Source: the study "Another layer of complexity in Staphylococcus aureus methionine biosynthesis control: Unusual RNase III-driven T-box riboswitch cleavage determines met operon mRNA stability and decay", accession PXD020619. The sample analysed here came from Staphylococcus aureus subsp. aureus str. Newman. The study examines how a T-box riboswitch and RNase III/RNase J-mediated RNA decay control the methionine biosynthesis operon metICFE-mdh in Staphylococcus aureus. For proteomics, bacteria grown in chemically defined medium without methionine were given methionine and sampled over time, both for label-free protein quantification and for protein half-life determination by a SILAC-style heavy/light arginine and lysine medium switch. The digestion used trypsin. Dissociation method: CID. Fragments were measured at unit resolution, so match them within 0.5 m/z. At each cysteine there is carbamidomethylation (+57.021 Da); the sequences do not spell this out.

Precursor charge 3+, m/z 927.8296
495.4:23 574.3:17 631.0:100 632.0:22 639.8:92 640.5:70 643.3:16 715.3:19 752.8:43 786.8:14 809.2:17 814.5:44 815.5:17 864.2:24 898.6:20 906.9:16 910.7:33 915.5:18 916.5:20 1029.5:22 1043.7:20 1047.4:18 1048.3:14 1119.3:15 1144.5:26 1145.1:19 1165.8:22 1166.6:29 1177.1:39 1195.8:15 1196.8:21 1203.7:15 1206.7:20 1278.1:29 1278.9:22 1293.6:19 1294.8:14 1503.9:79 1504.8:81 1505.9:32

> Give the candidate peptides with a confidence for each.
NR[+10.0083]VDGYVTNK[+8.0142]LPLSYNGTIIDQFK[+8.0142]
How sure: secure, 99%

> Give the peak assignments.
- b4, 495.4
- b11²⁺, 639.8
- b6, 715.3
- y13²⁺, 752.8
- y14²⁺, 809.2
- b7, 814.5
- b7 M+1, 815.5
- b8-NH3, 898.6
- b8, 915.5
- b9, 1029.5
- y9, 1043.7
- b20²⁺, 1119.3
- y20²⁺, 1144.5
- b10, 1165.8
- b21²⁺, 1177.1
- y10, 1206.7
- b11, 1278.9
- y11, 1293.6
- y11 M+1, 1294.8
- y13, 1503.9
- y13 M+1, 1504.8

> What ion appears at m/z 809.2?
The peak at m/z 809.2 belongs to y14²⁺, i.e. the last 14 residues (LPLSYNGTIIDQFK), charge 2+.

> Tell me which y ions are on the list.
y9, y10, y11, y13, y14 and y20.

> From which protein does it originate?
Aminopeptidase PepS (pepS, A0A0H3K9D2), residues 264 to 287.

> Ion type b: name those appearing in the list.
b4, b6, b7, b8, b9, b10, b11, b20 and b21.